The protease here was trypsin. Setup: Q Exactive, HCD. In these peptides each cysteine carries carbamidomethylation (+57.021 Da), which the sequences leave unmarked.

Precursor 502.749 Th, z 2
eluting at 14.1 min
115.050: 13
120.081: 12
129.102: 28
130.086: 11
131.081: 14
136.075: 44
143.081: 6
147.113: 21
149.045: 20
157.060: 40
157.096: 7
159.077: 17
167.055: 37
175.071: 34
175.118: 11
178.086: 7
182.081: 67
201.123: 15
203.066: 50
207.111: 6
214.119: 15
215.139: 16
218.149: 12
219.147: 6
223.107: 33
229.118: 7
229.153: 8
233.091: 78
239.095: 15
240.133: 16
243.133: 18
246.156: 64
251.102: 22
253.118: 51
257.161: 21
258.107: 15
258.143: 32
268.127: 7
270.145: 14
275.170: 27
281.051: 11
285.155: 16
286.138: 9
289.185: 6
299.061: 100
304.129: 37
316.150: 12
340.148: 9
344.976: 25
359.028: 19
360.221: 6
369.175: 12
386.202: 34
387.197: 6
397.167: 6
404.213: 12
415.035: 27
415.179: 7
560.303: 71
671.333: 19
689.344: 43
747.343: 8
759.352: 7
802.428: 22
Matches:
* SDLEGVEQK (confidence 0.99)
PTMs: none
Chemical formula: C41H69N11O18
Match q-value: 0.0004
Residues whose order the peaks leave open: S1-D2, G5-V6
Peaks accounted for: 129.102 = y1-H2O, 130.086 = y1-NH3, 147.113 = y1, 175.071 = a2, 203.066 = b2, 257.161 = y2-H2O, 258.143 = y2-NH3, 268.127 = internal EGV-H2O, 275.170 = y2, 286.138 = internal EGV, 316.150 = b3, 386.202 = y3-H2O, 404.213 = y3, 415.179 = internal DLEG, 560.303 = y5, 671.333 = y6-H2O, 689.344 = y6, 802.428 = y7